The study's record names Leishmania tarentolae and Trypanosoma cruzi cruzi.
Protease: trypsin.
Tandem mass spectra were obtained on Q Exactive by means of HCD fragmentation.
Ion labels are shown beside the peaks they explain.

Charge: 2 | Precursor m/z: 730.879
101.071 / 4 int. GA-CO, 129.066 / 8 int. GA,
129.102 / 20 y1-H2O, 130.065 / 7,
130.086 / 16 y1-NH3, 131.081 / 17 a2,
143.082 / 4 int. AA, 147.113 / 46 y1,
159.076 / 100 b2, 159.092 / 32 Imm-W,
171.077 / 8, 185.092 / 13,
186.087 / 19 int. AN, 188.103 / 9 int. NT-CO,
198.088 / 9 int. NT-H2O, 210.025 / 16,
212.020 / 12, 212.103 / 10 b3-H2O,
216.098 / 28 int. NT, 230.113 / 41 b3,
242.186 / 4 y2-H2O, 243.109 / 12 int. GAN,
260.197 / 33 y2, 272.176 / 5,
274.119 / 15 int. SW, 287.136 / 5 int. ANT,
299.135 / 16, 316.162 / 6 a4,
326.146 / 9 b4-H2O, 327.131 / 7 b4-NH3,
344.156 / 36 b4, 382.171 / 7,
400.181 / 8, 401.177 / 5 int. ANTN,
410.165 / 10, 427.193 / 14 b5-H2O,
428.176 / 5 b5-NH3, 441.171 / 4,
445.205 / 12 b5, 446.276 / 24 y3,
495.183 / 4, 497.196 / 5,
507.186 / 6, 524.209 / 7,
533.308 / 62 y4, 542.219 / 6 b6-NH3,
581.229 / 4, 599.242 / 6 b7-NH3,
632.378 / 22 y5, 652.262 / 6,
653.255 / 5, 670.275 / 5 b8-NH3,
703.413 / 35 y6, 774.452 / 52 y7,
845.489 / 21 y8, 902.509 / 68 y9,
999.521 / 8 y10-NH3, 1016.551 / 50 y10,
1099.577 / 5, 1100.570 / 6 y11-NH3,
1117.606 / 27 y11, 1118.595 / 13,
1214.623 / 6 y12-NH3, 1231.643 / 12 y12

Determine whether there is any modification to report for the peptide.
None to report.

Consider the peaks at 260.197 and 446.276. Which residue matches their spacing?
The peaks are 186.079 apart, matching tryptophan (W) with residue mass 186.079.

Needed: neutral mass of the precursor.
M = (m/z − 1.00728) × 2 = 1459.743 Da.

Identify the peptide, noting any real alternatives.
* TGANTNGAAAVSWLK (0.99)

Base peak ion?
m/z 159.076 corresponds to b2, i.e. the first 2 residues (TG), charge 1+.

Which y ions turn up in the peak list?
y1, y2, y3, y4, y5, y6, y7, y8, y9, y10, y11 and y12.

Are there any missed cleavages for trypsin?
No, none.